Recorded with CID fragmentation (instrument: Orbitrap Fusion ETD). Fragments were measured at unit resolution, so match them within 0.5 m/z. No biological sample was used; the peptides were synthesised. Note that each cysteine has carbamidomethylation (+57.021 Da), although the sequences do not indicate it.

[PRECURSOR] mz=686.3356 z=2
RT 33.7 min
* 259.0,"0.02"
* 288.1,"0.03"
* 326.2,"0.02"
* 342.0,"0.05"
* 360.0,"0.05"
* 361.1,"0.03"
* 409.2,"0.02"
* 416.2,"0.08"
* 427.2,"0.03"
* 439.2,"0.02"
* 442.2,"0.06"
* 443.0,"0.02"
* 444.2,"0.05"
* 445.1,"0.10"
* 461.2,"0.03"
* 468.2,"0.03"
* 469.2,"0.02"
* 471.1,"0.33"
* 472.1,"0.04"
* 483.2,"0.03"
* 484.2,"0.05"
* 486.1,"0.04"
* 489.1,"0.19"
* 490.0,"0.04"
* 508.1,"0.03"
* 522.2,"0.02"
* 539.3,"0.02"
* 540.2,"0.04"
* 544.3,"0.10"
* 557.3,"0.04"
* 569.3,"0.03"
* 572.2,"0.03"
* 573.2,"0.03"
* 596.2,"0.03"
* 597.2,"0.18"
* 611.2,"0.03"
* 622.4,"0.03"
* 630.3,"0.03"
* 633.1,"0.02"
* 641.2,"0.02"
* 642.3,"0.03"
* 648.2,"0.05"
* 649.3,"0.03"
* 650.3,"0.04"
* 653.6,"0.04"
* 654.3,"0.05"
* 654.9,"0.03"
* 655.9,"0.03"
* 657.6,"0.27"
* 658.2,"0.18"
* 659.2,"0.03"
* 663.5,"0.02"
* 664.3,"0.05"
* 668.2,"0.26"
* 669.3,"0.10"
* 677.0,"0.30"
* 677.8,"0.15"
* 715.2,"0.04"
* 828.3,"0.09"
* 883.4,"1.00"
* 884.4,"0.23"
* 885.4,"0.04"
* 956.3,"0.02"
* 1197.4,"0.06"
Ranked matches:
* [Gln->pyro-Glu]-QM[Oxidation]TEPELQQLR - confident, 98%
Precursor mass error: +4.8 ppm
Bonds covered: 8 of 10
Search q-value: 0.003
Precursor neutral mass: 1370.657 Da
Fragment assignments: 288.1 [y2], 416.2 [y3], 544.3 [y4], 883.4 [y7], 442.2 [y7++], 557.3 [y9++], 259.0 [b2], 360.0 [b3], 489.1 [b4], 715.2 [b6], 828.3 [b7], 956.3 [b8], 1197.4 [b10], 342.0 [b3-H2O], 471.1 [b4-H2O], 461.2 [a4], 677.0 [p-H2O++], 490.0 [b4 iso1], 884.4 [y7 iso1]